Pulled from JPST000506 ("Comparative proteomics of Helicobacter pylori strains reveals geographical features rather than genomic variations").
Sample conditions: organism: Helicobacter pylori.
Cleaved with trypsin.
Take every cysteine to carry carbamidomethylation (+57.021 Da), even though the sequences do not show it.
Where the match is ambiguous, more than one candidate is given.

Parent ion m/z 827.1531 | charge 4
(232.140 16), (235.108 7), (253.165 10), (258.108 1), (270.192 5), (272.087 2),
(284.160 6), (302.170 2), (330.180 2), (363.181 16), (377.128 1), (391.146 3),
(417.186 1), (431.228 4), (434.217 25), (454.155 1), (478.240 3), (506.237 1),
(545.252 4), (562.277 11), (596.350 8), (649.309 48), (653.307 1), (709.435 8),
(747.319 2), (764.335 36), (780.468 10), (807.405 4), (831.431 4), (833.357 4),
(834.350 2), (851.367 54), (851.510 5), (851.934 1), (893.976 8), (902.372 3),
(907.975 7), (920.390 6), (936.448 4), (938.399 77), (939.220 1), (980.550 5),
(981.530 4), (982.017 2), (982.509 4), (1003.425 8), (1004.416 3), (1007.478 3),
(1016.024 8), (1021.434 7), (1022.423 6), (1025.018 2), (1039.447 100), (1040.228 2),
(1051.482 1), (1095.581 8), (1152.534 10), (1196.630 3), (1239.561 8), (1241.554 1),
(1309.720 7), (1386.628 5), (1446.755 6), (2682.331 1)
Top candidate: unassigned
Precursor neutral mass: 3304.583 Da